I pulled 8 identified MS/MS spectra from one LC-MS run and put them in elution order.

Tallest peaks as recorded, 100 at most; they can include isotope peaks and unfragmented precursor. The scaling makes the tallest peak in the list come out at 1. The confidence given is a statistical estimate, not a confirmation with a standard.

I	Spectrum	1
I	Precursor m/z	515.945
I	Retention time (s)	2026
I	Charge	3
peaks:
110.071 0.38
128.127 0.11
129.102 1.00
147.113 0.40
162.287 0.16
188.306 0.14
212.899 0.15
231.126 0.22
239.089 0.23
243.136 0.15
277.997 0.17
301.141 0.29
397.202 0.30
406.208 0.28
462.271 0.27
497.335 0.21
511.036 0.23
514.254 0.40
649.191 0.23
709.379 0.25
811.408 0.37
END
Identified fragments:
110.071: immonium H
129.102: y1-H2O
147.113: y1
397.202: y7-H2O++
406.208: y7++
462.271: y4
811.408: y7
Best hit: KHLEINPDHAIMK (90%)
Modified residues: none
Bonds covered: 3 of 12
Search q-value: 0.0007

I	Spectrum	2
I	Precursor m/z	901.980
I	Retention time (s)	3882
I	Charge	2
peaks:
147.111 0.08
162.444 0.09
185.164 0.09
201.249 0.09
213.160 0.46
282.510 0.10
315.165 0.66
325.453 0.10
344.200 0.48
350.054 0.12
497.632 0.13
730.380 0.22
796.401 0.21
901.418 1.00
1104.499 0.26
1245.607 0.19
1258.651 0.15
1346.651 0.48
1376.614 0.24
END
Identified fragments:
185.164: a2
213.160: b2
344.200: b3
730.380: b7
1245.607: y12
1258.651: b12
1346.651: y13
Best hit: VIMITGDNKNTAEAIGR (90%)
Modified residues: none
Bonds covered: 6 of 16
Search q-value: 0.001

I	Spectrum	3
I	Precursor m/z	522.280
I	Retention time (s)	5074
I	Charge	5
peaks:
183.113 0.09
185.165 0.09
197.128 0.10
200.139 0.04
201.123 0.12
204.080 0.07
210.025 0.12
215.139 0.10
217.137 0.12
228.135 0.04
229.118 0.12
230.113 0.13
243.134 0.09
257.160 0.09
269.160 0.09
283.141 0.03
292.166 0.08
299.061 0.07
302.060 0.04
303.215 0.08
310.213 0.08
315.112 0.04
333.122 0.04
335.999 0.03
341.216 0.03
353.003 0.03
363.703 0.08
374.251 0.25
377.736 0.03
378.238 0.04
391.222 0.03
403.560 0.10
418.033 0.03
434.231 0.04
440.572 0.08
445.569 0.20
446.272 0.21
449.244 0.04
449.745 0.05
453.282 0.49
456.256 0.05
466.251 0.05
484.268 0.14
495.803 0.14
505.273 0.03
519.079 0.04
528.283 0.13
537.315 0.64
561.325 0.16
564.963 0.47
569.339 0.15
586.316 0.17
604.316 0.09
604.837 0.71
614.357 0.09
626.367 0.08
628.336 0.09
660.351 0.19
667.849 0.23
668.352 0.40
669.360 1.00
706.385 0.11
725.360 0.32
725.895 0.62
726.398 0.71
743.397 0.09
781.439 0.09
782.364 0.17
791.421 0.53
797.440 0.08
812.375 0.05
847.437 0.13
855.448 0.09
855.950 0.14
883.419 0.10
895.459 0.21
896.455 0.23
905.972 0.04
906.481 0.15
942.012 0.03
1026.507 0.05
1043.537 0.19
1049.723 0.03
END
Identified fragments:
197.128: int(PV)
215.139: int(LE-CO)
230.113: int(TQ)
243.134: int(LE)
257.160: b3
310.213: int(PVI)
315.112: int(C(+57.02)AT-H2O)
333.122: int(C(+57.02)AT)
363.703: b7++
377.736: y6++
403.560: y10+++
446.272: y7++
449.745: b9++
453.282: b5
484.268: y12+++
495.803: y8++
561.325: y9++
604.316: y15+++
604.837: y10++
626.367: y5
660.351: y11-H2O++
669.360: y11++
725.895: y12++
726.398: b7
791.421: y13++
797.440: b8
855.448: y14++
855.950: y14++ isotope
905.972: y15++
Best hit: AGKPVIC(+57.02)ATQMLESMVHKPRPTR (99%)
Modified residues: carbamidomethylation on C7
Bonds covered: 14 of 22
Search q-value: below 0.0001

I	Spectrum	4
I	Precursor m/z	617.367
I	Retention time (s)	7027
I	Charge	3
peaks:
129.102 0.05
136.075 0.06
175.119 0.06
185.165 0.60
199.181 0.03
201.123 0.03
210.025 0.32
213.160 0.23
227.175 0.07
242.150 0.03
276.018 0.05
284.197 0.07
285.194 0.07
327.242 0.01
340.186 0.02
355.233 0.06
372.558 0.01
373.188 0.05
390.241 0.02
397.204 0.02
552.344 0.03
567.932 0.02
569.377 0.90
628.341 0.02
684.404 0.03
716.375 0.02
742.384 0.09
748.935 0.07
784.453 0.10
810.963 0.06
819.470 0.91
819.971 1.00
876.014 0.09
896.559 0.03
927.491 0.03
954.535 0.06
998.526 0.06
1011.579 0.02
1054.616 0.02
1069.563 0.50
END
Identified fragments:
175.119: y1
185.165: a2
199.181: int(LL-CO)
213.160: b2
227.175: int(LL)
284.197: b3
285.194: y5++
355.233: b4
390.241: y7-H2O++
552.344: y5-NH3
569.377: y5
684.404: y6
810.963: y15-NH3++
819.470: y15++
819.971: y15++ isotope
876.014: y16++
896.559: y8
954.535: b9
1011.579: y9
Best hit: VIAATNRIDVLDPALLR (99%)
Modified residues: none
Bonds covered: 9 of 16
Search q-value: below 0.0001

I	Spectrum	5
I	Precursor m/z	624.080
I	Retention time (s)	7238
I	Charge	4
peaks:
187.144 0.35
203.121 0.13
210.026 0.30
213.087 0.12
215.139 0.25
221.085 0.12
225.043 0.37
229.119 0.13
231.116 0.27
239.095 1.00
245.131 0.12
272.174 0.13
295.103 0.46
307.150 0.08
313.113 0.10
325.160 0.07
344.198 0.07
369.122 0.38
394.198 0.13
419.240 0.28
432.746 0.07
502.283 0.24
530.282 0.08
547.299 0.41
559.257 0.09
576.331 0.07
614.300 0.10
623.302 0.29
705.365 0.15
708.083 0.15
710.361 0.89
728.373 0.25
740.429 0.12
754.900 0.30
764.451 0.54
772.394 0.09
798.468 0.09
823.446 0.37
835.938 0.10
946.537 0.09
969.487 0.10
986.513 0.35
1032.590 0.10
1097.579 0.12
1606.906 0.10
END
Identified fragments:
272.174: y2
419.240: y3
530.282: y4-NH3
547.299: y4
710.361: y5
823.446: y6
835.938: b14++
969.487: b8
986.513: y7
1097.579: b9
Best hit: KSPLNENWKPDVVYLYQFPR (90%)
Modified residues: none
Bonds covered: 8 of 19
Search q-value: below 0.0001

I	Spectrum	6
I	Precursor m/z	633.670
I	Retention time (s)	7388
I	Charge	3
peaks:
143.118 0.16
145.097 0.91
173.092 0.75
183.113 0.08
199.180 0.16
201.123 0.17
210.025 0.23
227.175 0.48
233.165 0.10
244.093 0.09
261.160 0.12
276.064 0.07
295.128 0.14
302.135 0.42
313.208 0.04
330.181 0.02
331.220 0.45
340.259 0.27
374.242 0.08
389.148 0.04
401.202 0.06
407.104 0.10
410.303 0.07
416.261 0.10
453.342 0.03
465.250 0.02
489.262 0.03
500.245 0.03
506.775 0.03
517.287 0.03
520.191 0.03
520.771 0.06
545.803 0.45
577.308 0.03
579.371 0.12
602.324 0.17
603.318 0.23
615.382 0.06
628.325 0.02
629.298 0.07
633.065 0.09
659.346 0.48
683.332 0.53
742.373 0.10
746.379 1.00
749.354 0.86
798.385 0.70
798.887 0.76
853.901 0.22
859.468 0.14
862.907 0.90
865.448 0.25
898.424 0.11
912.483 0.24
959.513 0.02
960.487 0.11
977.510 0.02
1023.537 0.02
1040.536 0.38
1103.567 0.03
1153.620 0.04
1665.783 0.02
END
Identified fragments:
143.118: a2
244.093: int(GGE)
416.261: y3
520.771: b9++
577.308: b10++
602.324: y5
659.346: y6
742.373: b14++
746.379: y7
859.468: y8
912.483: b8
1040.536: b9
1153.620: b10
Best hit: GLLDREIDQLSGGELQR (90%)
Modified residues: none
Bonds covered: 6 of 16
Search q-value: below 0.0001
Probably mixed in: TAEVMC(+57.02)DILAFEADRR, charge 3, m/z 632.97; its peaks: b2 173.092, b3 302.135, y2 331.220, b4 401.202, y4 517.287, y8 977.510

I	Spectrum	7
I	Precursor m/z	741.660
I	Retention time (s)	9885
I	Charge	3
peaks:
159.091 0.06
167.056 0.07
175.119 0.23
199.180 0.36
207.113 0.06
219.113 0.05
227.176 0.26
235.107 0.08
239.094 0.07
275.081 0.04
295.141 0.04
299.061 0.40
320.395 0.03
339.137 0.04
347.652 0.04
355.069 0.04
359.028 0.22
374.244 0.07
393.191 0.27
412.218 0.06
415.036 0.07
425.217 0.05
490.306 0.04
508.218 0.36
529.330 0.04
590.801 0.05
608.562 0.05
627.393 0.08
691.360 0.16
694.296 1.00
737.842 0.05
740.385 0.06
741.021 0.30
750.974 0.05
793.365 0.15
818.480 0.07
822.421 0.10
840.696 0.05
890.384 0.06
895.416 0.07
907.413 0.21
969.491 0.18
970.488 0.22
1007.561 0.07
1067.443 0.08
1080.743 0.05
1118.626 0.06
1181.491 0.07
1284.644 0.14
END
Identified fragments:
159.091: immonium W
175.119: y1
199.180: a2
219.113: int(FA)
227.176: b2
275.081: int(NC(+57.02))
339.137: y5-NH3++
347.652: y5++
374.244: b3
393.191: y3
508.218: y4
694.296: y5
793.365: y6
890.384: y7-NH3
895.416: b8
907.413: y7
1067.443: y8
1181.491: y9
Best hit: LLFAGYDDFNC(+57.02)NVWDSMR (99%)
Modified residues: carbamidomethylation on C11
Bonds covered: 11 of 17
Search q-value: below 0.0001

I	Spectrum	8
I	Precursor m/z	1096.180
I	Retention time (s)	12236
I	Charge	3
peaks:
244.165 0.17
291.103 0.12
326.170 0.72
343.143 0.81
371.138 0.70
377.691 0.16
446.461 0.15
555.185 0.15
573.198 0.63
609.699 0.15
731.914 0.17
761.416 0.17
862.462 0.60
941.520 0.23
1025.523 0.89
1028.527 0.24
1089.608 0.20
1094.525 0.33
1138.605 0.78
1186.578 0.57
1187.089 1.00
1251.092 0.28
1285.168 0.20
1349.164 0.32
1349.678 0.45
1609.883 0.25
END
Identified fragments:
244.165: y2
326.170: int(PVE)
761.416: y8
862.462: y9
1025.523: y10
1138.605: y11
1186.578: y21++
1187.089: y21++ isotope
1251.092: y22++
1349.164: y24++
Best hit: C(+57.02)AGVDSPVEWMDSEDPLFILYTSGSTGKPK (90%)
Modified residues: carbamidomethylation on C1
Bonds covered: 8 of 29
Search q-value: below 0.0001

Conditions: The sample was obtained from Caenorhabditis elegans. The study asks whether mild iron depletion, through frataxin silencing or the iron chelator bipyridine, protects C. elegans against hypoxia-, age- and proteotoxicity-induced neuromuscular decline, possibly by counteracting ferroptosis. Proteomics of worm lysates was used to examine the mechanism. Sample conditions: material: whole worms; extract: tryptic digest of worm lysate. The protease here was trypsin. The instrument was Q Exactive.